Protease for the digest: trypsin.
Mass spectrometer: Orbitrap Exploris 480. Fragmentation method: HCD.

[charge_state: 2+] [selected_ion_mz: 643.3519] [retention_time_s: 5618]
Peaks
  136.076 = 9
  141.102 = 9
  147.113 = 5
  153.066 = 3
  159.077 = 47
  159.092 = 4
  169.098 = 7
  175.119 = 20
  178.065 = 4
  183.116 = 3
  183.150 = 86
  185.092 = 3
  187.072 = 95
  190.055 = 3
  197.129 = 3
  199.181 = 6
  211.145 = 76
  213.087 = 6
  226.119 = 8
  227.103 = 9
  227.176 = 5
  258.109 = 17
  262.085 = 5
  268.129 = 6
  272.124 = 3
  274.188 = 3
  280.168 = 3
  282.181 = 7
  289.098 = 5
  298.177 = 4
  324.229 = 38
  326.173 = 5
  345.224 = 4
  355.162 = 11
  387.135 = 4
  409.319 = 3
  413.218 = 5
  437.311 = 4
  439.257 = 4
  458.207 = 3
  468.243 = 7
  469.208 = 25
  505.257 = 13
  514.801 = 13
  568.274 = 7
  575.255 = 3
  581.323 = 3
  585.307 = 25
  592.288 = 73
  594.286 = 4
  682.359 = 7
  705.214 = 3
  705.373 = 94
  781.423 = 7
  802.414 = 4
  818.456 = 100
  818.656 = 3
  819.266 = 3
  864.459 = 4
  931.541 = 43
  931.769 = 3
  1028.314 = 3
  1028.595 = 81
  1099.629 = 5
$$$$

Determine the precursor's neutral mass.
(m/z − 1.00728) × 2 = 1284.689 Da.

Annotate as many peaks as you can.
175.119  y1 +R
274.188  y2 +V
345.224  y3 +A
505.257  y4 +C(cam)
592.288  y5 +S
705.373  y6 +L
818.456  y7 +L
931.541  y8 +L
1028.595  y9 +P
514.801  y9(2+)
1099.629  y10 +A
187.072  b2 +DA
258.109  b3 +A
355.162  b4 +P
468.243  b5 +L
159.077  a2
141.102  internal-AP-28
169.098  internal-AP
183.150  internal-PL-28
199.181  internal-LL-28
211.145  internal-PL
227.176  internal-LL
282.181  internal-APL
324.229  internal-PLL
437.311  internal-PLLL

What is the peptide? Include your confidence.
DAAPLLLSC(cam)AVR (0.99)

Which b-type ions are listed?
b2, b3, b4 and b5.

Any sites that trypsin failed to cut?
Count: 0.